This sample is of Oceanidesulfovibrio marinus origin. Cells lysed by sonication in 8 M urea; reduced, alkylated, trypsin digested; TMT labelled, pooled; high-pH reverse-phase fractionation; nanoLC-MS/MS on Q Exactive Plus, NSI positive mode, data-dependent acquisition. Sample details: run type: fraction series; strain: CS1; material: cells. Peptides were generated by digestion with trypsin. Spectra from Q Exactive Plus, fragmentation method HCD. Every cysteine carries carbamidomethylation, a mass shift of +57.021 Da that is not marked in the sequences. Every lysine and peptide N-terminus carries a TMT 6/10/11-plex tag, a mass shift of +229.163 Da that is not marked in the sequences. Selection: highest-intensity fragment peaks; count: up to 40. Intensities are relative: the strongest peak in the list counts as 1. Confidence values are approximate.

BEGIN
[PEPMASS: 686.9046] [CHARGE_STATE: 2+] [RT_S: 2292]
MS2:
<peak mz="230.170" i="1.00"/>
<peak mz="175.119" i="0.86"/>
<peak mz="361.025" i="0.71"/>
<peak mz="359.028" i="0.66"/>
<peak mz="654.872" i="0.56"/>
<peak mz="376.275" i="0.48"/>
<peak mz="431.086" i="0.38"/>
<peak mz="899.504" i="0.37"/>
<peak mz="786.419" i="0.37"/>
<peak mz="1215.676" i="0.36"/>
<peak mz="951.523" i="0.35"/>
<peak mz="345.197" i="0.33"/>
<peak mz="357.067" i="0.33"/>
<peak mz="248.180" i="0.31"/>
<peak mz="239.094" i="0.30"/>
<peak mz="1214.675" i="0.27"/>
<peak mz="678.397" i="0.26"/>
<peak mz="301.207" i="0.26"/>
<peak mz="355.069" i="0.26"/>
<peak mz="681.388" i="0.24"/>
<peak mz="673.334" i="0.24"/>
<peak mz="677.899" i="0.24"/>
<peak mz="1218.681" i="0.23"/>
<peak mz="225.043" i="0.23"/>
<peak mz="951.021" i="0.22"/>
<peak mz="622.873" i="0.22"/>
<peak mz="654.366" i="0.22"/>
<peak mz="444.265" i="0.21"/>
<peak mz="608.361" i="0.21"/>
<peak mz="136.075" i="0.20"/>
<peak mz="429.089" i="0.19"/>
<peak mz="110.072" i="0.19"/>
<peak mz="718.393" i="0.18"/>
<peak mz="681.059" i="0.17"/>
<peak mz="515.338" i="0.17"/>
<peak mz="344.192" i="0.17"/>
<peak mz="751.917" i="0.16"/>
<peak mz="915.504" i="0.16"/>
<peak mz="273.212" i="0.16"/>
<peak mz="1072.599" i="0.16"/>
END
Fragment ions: {"230.170": "cleaved tag", "175.119": "y1", "899.504": "b6", "786.419": "b5", "678.397": "p-H2O^2+ isotope", "301.207": "b1", "673.334": "b4", "677.899": "p-H2O^2+", "344.192": "y3-NH3", "273.212": "a1", "1072.599": "y9"}
Rank 1: ANEELLLSVR
Confidence: very high, 99%
Elemental formula: C57[13C]4H106N15[15N]O19
Share of listed intensity explained: 33%
Measured neutral mass: 1371.795 Da
Peptide ends: one end was not made by the enzyme